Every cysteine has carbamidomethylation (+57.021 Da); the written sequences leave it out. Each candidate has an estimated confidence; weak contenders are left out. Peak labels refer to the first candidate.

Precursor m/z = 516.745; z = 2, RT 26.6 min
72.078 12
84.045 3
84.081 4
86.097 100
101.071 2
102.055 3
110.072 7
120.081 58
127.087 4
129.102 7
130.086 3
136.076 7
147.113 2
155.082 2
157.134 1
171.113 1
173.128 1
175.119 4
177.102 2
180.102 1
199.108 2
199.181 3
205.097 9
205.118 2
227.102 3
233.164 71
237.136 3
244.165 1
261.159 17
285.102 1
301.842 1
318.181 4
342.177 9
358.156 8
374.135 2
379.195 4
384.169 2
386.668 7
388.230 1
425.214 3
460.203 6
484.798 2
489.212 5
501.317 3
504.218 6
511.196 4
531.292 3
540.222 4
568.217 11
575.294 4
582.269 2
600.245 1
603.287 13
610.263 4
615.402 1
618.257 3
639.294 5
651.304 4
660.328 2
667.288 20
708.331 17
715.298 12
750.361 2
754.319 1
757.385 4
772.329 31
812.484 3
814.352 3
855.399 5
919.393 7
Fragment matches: 205.118 is y2, 342.177 is y3, 489.212 is y4, 618.257 is y5, 358.156 is y6^2, 772.329 is y7, 386.668 is y7^2, 919.393 is y8, 460.203 is y8^2, 261.159 is b2, 318.181 is b3, 425.214 is y4-CH4SO, 600.245 is y5-H2O, 651.304 is y6-CH4SO, 708.331 is y7-CH4SO, 754.319 is y7-H2O, 855.399 is y8-CH4SO, 233.164 is a2, 127.087 is int(GP-CO), 155.082 is int(GP), 177.102 is int(FG-CO), 199.108 is int(PE-CO), 205.097 is int(FG), 227.102 is int(PE), 237.136 is int(HV), 285.102 is int(M(ox)H), 374.135 is int(PEM(ox)), 384.169 is int(M(ox)HV), 511.196 is int(PEM(ox)H), 610.263 is int(PEM(ox)HV), 84.045 is immonium E-H2O, 86.097 is immonium L/I, 102.055 is immonium E, 110.072 is immonium H, 120.081 is immonium F
Putative peptide: IFGPEM(ox)HVS (confidence 0.99)
Modifications: oxidation on M6
Molecular formula: C46H69N11O14S
Calculated mass: 1031.4746 Da
Matched intensity: 72%
Bond coverage: 7 of 8
Source protein: ATP citrate synthase (acl2, A0A8S8ZNP2)
Protein positions: 457-465
Organism: Sordaria macrospora
Measured neutral mass: 1031.475 Da
Residues whose order the peaks leave open: V8-S9

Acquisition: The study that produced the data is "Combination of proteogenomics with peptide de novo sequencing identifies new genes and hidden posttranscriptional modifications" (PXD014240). The material is from Sordaria macrospora. Sample conditions: strain: R19027 (wild type); genotype: wild type; genome: PRJNA391581; material: mycelium; time: 7 days; medium: BMM liquid medium; method: trypsin digestion, pH 8. Proteolytic enzyme: trypsin.